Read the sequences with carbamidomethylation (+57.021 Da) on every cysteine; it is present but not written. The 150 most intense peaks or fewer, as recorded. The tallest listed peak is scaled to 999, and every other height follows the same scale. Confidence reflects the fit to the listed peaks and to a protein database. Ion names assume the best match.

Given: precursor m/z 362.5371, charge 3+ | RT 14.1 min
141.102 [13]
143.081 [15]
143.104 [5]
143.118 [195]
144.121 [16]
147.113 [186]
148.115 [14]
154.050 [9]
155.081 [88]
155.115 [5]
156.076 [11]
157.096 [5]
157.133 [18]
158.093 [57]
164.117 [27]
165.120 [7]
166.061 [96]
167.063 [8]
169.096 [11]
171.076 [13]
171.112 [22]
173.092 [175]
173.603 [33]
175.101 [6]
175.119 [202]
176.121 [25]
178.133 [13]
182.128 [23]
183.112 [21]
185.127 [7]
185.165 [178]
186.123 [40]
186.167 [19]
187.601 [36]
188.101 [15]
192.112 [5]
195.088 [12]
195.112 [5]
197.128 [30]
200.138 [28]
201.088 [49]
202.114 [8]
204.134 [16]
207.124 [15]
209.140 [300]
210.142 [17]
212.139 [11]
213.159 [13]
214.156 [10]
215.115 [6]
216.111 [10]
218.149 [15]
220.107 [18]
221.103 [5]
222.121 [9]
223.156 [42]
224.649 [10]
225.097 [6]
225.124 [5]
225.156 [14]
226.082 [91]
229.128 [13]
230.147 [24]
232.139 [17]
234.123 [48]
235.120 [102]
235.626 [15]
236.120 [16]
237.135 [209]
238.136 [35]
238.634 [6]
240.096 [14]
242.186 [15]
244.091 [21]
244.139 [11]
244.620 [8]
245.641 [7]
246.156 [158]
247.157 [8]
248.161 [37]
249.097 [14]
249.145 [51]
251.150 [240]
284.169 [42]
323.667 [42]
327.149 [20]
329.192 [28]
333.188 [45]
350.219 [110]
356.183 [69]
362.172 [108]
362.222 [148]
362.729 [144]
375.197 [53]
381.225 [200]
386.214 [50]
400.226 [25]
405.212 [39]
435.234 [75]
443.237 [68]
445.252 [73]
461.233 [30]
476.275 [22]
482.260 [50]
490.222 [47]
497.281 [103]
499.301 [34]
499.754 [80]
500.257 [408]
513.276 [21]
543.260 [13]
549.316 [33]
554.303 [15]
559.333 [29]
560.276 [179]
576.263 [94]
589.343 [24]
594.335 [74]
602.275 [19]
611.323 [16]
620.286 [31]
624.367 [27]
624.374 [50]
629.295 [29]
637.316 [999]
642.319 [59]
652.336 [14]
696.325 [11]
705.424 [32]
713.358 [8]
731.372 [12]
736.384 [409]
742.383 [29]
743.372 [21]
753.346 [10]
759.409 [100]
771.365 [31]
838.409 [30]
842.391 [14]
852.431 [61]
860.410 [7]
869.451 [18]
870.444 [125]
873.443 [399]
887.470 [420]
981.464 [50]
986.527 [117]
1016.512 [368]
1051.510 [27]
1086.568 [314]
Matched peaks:
- y1 +R, 175.12
- y3 +GP, 329.19
- y4 +G, 386.21
- y5 +G, 443.24
- y5++, 222.12
- y6 +G, 500.26
- y7 +H, 637.32
- y8 +V, 736.38
- y9 +H, 873.44
- y10 +L, 986.53
- b2 +VL, 213.16
- b3 +H, 350.22
- y1-NH3, 158.09
- y7-NH3, 620.29
- a2, 185.17
- y1 13C, 176.12
- a2 13C, 186.17
Suggested sequence: VLHVHGGGGPR
Reliability: 0.99
Modifications: none | Molecular formula: C47H76N18O12 | Intensity explained: 32% | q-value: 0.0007 | Protein: Basement membrane-specific heparan sulfate proteoglycan core protein (HSPG2, P98160) | Species: Homo sapiens | Measured neutral mass: 1084.589 Da | Specificity: one end was not made by the enzyme | Order not shown by the fragments: G9-P10

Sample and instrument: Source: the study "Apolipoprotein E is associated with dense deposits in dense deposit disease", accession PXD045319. In terms of species, the sample is from Homo sapiens. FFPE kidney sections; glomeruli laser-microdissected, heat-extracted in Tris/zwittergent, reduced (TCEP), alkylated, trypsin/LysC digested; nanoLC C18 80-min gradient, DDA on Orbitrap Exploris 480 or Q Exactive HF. Recorded for this sample: material: laser-microdissected glomeruli (FFPE kidney biopsy); clinical group: dense deposit disease. Cleavage enzyme: trypsin.